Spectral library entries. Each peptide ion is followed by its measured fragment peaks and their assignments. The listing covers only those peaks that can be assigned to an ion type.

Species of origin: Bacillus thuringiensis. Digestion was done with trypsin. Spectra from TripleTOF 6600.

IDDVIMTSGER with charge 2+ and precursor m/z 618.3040
175.120[23] "y1"
201.122[52] "a2"
344.146[44] "b3"
415.220[26] "a4"
443.213[28] "b4"
680.307[67] "y6"
793.390[100] "y7"
1007.481[48] "y9"
1122.518[21] "y10"
Match probability: 0.99

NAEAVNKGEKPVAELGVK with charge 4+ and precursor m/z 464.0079
102.055[27] "immonium E"
129.102[98] "y1-H2O"
130.086[40] "y1-NH3"
147.112[53] "y1"
158.092[40] "a2"
169.060[22] "b2-NH3"
169.134[23] "int. PV-CO"
186.087[17] "b2"
197.128[21] "int. PV"
243.144[16] "int. NK"
246.179[15] "y2"
303.202[51] "y3"
416.286[68] "y4"
545.327[34] "y5"
616.367[73] "y6"
710.354[16] "b7-NH3"
715.429[36] "y7"
734.431[17] "y14++"
812.488[100] "y8"
1126.649[36] "y11"
1254.741[15] "y12"
1368.785[32] "y13"
1538.893[64] "y15"
Match probability: 0.99

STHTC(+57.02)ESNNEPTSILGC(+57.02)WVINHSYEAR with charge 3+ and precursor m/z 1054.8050
246.156[15] "y2"
326.148[26] "b3"
340.163[21] "int. THT"
427.191[21] "b4"
538.268[14] "y4"
625.294[39] "y5"
716.268[20] "b6"
762.352[33] "y6"
802.885[12] "y13++"
876.394[66] "y7"
989.476[62] "y8"
1031.385[17] "b9"
1049.140[20] "precursor-NH3+++"
1088.545[42] "y9"
1142.425[22] "b10-H2O"
1160.424[98] "b10"
1274.630[37] "y10"
1368.618[19] "y23++"
1419.138[20] "y24++"
1427.548[19] "b13-H2O"
1434.657[35] "y11"
1445.562[16] "b13"
1491.678[89] "y12"
2002.984[34] "y17"
2447.148[13] "y21"
2974.313[18] "y25"
3162.407[100] "precursor"
Match probability: 0.99

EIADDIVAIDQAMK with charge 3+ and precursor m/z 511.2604
129.102[18] "y1-H2O"
147.114[18] "y1"
349.191[21] "y3"
428.211[29] "int. AIDQ"
477.252[21] "y4"
526.216[36] "b5-H2O"
544.220[54] "b5"
592.274[56] "y5"
639.304[24] "b6-H2O"
657.304[27] "b6"
705.360[81] "y6"
776.392[100] "y7"
875.464[30] "y8"
Match probability: 0.99